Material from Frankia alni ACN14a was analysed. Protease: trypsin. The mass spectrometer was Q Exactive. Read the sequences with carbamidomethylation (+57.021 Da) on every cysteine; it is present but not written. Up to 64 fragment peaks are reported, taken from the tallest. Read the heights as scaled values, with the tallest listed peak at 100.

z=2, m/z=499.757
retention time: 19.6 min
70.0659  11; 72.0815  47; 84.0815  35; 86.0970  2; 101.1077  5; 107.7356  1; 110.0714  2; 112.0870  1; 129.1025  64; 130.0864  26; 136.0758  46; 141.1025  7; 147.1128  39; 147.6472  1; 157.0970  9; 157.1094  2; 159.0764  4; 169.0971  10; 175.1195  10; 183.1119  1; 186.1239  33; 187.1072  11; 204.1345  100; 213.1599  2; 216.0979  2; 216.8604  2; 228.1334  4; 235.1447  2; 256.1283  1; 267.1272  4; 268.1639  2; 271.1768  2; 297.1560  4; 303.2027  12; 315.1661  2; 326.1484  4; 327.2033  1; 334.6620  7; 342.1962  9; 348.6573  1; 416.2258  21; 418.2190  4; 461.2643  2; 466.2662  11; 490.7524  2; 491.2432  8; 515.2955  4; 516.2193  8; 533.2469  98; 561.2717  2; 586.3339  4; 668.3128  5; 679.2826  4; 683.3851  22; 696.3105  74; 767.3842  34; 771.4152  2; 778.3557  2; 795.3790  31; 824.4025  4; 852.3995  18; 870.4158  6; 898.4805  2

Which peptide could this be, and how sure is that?
1. RFNDYVGK (firm)

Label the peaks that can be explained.
147.1128	y1 +K
204.1345	y2 +G
303.2027	y3 +V
466.2662	y4 +Y
418.2190	b3 +RFN
533.2469	b4 +D
267.1272	b4^2
696.3105	b5 +Y
348.6573	b5^2
795.3790	b6 +V
852.3995	b7 +G
129.1025	y1-H2O
130.0864	y1-NH3
186.1239	y2-H2O
187.1072	y2-NH3
516.2193	b4-NH3
679.2826	b5-NH3
778.3557	b6-NH3
668.3128	a5
767.3842	a6
824.4025	a7
490.7524	p-H2O^2
491.2432	p-NH3^2
72.0815	imm. V
84.0815	imm. K-NH3
101.1077	imm. K
112.0870	imm. R-NH3
136.0758	imm. Y
Further peaks fit a co-eluting peptide: VGASPAVPSGR (2+, m/z 499.27): b2 157.0970, y1 175.1195, b3 228.1334, b4 315.1661, y4 416.2258, y5 515.2955, y6 586.3339, y7 683.3851, y10 898.4805